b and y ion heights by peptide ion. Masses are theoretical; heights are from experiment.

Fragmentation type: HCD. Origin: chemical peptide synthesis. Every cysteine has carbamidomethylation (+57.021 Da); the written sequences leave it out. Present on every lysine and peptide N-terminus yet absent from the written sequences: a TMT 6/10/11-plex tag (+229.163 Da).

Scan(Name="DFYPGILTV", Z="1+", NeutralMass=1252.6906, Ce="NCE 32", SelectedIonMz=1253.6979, data=[(219.134, 2, "y2"), (332.218, 1, "y3"), (345.197, 33, "b1"), (492.266, 67, "b2"), (599.376, 19, "y6"), (655.329, 100, "b3"), (752.382, 6, "b4"), (762.440, 3, "y7"), (809.403, 31, "b5"), (922.487, 28, "b6"), (1035.571, 13, "b7"), (1136.619, 4, "b8")])

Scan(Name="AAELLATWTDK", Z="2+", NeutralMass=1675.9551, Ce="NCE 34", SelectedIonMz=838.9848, data=[(301.207, 25, "b1"), (372.244, 20, "b2"), (376.276, 100, "y1"), (491.303, 15, "y2"), (501.287, 60, "b3"), (592.350, 25, "y3"), (614.371, 55, "b4"), (727.455, 55, "b5"), (778.430, 25, "y4"), (798.492, 40, "b6"), (879.477, 35, "y5"), (899.540, 20, "b7"), (950.514, 35, "y6"), (1063.599, 20, "y7"), (1176.683, 10, "y8"), (1301.694, 15, "b10"), (1305.725, 5, "y9"), (1376.762, 5, "y10")])

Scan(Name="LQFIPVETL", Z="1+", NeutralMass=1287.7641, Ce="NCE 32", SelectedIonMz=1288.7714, data=[(343.254, 13, "b1"), (471.313, 37, "b2"), (558.313, 7, "y5"), (618.381, 100, "b3"), (671.397, 2, "y6"), (731.465, 87, "b4"), (828.518, 2, "b5"), (927.586, 6, "b6"), (1056.629, 6, "b7"), (1157.677, 3, "b8")])

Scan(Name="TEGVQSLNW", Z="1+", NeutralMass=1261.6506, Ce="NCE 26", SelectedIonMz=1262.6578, data=[(319.140, 4, "y2"), (331.218, 19, "b1"), (460.260, 59, "b2"), (517.282, 28, "b3"), (616.350, 91, "b4"), (744.409, 100, "b5"), (831.441, 87, "b6"), (944.525, 94, "b7"), (1058.568, 78, "b8")])

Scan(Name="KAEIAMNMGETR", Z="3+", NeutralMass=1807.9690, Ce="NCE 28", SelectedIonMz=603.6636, data=[(175.119, 27, "y1"), (276.167, 97, "y2"), (294.218, 8, "b1²⁺"), (329.736, 5, "b2²⁺"), (394.258, 67, "b3²⁺"), (450.800, 32, "b4²⁺"), (462.231, 10, "y4"), (486.318, 41, "b5²⁺"), (551.838, 27, "b6²⁺"), (593.271, 8, "y5"), (608.860, 48, "b7²⁺"), (674.380, 23, "b8²⁺"), (702.891, 27, "b9²⁺"), (707.314, 7, "y6"), (767.412, 100, "b10²⁺"), (817.936, 16, "b11²⁺"), (838.355, 16, "y7"), (909.392, 15, "y8"), (1022.476, 11, "y9")])

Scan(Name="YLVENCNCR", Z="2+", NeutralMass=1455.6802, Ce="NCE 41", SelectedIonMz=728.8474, data=[(175.119, 58, "y1"), (335.150, 16, "y2"), (393.234, 100, "b1"), (449.193, 11, "y3"), (506.318, 97, "b2"), (605.386, 61, "b3"), (609.223, 9, "y4"), (723.266, 43, "y5"), (734.429, 48, "b4"), (848.472, 22, "b5"), (852.309, 20, "y6"), (951.377, 24, "y7"), (1008.502, 3, "b6"), (1064.461, 35, "y8"), (1122.545, 4, "b7"), (1282.576, 11, "b8")])

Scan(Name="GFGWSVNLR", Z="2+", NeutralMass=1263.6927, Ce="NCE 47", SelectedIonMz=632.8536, data=[(175.119, 100, "y1"), (287.192, 39, "b1"), (288.203, 17, "y2"), (402.246, 10, "y3"), (434.260, 24, "b2"), (491.282, 51, "b3"), (501.314, 8, "y4"), (588.346, 8, "y5"), (677.361, 33, "b4"), (764.393, 38, "b5"), (774.426, 2, "y6"), (831.447, 7, "y7"), (863.461, 5, "b6"), (977.504, 5, "b7"), (978.516, 5, "y8")])